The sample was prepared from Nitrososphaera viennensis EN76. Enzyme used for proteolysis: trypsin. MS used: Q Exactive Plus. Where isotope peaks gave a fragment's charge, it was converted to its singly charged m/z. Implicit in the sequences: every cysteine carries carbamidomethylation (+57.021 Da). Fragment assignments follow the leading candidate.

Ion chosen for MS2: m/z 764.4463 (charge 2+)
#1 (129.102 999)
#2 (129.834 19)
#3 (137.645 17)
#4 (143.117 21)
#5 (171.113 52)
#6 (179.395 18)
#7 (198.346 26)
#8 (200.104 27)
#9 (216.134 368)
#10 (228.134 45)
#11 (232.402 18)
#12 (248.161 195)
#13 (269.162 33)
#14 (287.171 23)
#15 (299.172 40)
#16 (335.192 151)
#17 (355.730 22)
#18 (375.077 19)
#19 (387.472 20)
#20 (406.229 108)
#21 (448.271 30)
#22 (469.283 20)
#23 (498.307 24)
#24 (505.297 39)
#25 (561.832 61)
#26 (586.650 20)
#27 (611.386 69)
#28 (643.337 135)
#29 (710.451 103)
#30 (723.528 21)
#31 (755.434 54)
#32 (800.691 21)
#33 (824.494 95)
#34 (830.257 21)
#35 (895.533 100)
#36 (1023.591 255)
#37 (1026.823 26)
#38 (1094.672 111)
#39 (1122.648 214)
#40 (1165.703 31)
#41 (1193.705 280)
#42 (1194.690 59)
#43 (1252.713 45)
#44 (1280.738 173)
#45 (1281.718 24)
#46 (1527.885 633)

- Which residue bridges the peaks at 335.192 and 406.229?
  The residue mass of alanine (A) is 71.037, which matches the gap of 71.037.

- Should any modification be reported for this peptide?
  No, there is none to report.

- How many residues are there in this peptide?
  14 residues in total.

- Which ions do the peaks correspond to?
  248.161 y2
269.162 internal ASK-H2O
287.171 internal ASK
299.172 internal AQV
335.192 y3
406.229 y4
448.271 b8++
498.307 b4
505.297 y5
561.832 b10++
611.386 b5
710.451 b6
755.434 p-H2O++
824.494 b7
895.533 b8
1023.591 b9
1094.672 a10
1122.648 b10
1165.703 a11
1193.705 b11
1280.738 b12
1527.885 p

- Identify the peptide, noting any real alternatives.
  RVLEIVNAQVASKT, confident

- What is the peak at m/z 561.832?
  That's b10++ at m/z 561.832, in other words the first 10 residues (RVLEIVNAQV), charge 2+.

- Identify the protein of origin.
  Nickel pincer cofactor biosynthesis protein LarC (NVIE_013770, A0A060HR12), residues 398 to 411.

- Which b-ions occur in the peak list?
  b4, b5, b6, b7, b8, b9, b10, b11 and b12.

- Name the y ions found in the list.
  y2, y3, y4 and y5.